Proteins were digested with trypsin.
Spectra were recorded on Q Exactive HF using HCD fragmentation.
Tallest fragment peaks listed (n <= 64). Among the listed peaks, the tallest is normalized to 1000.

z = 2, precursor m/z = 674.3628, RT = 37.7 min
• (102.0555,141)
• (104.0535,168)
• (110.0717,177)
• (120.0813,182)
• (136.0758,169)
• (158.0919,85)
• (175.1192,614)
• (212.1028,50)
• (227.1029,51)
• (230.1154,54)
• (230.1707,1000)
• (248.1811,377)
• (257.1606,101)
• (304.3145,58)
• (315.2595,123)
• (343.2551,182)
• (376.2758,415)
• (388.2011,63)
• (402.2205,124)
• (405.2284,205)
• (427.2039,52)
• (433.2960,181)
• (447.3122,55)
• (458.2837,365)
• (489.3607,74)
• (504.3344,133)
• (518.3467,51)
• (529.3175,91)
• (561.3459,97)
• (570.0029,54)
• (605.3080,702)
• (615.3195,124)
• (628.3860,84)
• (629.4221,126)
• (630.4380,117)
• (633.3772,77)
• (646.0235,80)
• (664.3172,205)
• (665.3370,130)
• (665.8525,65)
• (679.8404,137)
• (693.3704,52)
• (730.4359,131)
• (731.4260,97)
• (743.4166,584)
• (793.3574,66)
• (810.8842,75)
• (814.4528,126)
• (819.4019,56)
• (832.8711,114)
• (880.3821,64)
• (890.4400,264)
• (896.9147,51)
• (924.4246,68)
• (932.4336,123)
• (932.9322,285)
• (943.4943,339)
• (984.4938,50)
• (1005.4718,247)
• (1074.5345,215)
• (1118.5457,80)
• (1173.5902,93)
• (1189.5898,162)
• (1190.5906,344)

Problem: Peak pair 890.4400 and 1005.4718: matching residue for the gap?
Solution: The peaks are 115.0318 apart, matching aspartate (D) with residue mass 115.0269.

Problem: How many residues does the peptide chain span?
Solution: Its length is 10 residues.

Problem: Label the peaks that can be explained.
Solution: 175.1192 y1, 405.2284 y3, 605.3080 y5, 819.4019 y7, 890.4400 y8, 1005.4718 y9, 343.2551 b1, 458.2837 b2, 529.3175 b3, 628.3860 b4, 743.4166 b5, 814.4528 b6, 943.4943 b7, 1074.5345 b8, 158.0919 y1-NH3, 257.1606 y2-NH3, 388.2011 y3-NH3, 315.2595 a1, 665.8525 p-NH3^2+, 102.0555 imm. E, 104.0535 imm. M, 230.1707 whole tag

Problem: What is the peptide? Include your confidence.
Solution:
  (tmt)-IDAVDAEMVR	99%

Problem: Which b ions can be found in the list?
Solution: b1, b2, b3, b4, b5, b6, b7 and b8.

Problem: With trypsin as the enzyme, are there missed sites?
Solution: No missed sites.